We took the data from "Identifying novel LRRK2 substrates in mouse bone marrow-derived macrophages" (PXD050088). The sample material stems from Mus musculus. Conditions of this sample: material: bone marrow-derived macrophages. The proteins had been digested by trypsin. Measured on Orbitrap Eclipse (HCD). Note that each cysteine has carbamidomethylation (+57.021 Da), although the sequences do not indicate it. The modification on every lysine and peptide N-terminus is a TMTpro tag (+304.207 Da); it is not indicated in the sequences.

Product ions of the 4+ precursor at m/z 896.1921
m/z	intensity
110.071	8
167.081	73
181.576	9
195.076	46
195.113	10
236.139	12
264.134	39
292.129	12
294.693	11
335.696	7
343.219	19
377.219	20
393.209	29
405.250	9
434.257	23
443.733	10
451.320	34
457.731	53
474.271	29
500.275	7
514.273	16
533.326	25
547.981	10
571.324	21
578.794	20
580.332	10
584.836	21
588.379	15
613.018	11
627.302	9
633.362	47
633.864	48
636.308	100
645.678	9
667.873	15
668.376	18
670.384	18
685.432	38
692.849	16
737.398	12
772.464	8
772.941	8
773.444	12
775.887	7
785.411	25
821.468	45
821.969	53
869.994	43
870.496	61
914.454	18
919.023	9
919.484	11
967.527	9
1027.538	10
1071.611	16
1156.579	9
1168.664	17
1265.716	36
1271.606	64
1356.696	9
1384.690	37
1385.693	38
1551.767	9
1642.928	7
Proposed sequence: EVHDELEDLPS(ph)PPPPLS(ph)PPPTTSPHK
Match confidence: 0.99
Competing matches: none
Modified residues: phosphorylation on S11 and phosphorylation on S17
Calculated mass: 3580.7389 Da
Share of listed intensity explained: 75%
Cleavages seen: 16 of 25
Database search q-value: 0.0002
Neutral mass: 3580.739 Da
Fragment ions:
110.071	8	imm(H)
167.081	73	n/a
181.576	9	n/a
195.076	46	n/a
195.113	10	internal-PP
236.139	12	n/a
264.134	39	n/a
292.129	12	n/a
294.693	11	y2++
335.696	7	b3++
343.219	19	y3++
377.219	20	n/a
393.209	29	b4++
405.250	9	internal-PPPL
434.257	23	b1+
443.733	10	n/a
451.320	34	y1+
457.731	53	b5++
474.271	29	n/a
500.275	7	n/a
514.273	16	b6++
533.326	25	b2+
547.981	10	n/a
571.324	21	n/a
578.794	20	b7++
580.332	10	n/a
584.836	21	y8++
588.379	15	y2+
613.018	11	n/a
627.302	9	b8-H2O++
633.362	47	y9++
633.864	48	y9++ iso1
636.308	100	b8++
645.678	9	n/a
667.873	15	y10-H3PO4++
668.376	18	y10-H3PO4++ iso1
670.384	18	b3+
685.432	38	y3+
692.849	16	b9++
737.398	12	n/a
772.464	8	y4+
772.941	8	y12-H3PO4++
773.444	12	y12-H3PO4++ iso1
775.887	7	b11-H3PO4++
785.411	25	b4+
821.468	45	y13-H3PO4++
821.969	53	y13-H3PO4++ iso1
869.994	43	y14-H3PO4++
870.496	61	y14-H3PO4++ iso1
914.454	18	b5+
919.023	9	n/a
919.484	11	n/a
967.527	9	n/a
1027.538	10	b6+
1071.611	16	y7+
1156.579	9	b7+
1168.664	17	y8+
1265.716	36	y9+
1271.606	64	b8+
1356.696	9	a9+
1384.690	37	b9+
1385.693	38	b9+ iso1
1551.767	9	n/a
1642.928	7	n/a